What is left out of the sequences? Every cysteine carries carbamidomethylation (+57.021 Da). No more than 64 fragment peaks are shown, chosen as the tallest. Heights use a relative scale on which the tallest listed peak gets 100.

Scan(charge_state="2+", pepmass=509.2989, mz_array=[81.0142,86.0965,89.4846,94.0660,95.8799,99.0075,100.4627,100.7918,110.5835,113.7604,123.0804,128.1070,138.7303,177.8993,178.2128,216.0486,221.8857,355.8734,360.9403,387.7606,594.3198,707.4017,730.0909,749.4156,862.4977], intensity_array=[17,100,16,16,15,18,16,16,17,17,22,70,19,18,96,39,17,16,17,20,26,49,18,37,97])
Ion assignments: none
Peptide: unknown

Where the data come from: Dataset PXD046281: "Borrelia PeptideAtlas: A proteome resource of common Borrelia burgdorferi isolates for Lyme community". Species: Borreliella burgdorferi.